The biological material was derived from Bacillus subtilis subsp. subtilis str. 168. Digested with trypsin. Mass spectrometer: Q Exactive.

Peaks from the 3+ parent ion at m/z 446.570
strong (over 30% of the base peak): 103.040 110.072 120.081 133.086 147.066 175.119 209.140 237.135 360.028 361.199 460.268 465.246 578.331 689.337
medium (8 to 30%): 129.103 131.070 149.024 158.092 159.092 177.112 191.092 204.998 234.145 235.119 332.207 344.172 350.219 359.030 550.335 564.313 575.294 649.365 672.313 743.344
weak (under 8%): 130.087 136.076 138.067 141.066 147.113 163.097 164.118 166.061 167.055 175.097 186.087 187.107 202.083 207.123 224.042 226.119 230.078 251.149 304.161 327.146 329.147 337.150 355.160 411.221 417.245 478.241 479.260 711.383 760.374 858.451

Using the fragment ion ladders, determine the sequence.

A precursor at m/z 446.570 with charge 3+ means a neutral mass of 1336.688 Da.

The y-ion series, read from the C-terminus, with a start of 19.018 (water plus a proton):
y1 175.119: +156.101 = R
y2 361.199: +186.080 = W
y3 460.268: +99.069 = V
y4 575.294: +115.026 = D
y5 689.337: +114.043 = N
y6 760.374: +71.037 = A
Spacing between the final y ion and MH+: 577.32 = an unread stretch

b series | from N-terminus | start H+ (1.007):
b2 237.135: +236.128 = perhaps H + V (order unknown)
b3 350.219: +113.084 = L/I
b4 465.246: +115.027 = D
b5 578.331: +113.085 = L/I
b6 649.365: +71.034 = A

So far the sequence reads [236.128 Da]LDLANDVWR, with masses in place of the unread parts. Mass does not tell L from I, so L stands for either.

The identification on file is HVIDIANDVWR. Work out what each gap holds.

HV accounts for the 236.128 gap (calc. 236.127).
Total: 1336.689 Da calculated, 1336.688 Da from the precursor.

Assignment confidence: 0.99
Interpreted peaks: 110.072 (immonium H), 158.092 (y1-NH3), 159.092 (immonium W), 175.119 (y1), 186.087 (int AN), 202.083 (int ND-CO), 209.140 (a2), 230.078 (int ND), 237.135 (b2), 329.147 (int NDV), 332.207 (b3-H2O), 344.172 (y2-NH3), 350.219 (b3), 361.199 (y2), 460.268 (y3), 465.246 (b4), 550.335 (a5), 575.294 (y4), 578.331 (b5), 649.365 (b6), 672.313 (y5-NH3), 689.337 (y5), 743.344 (y6-NH3), 760.374 (y6)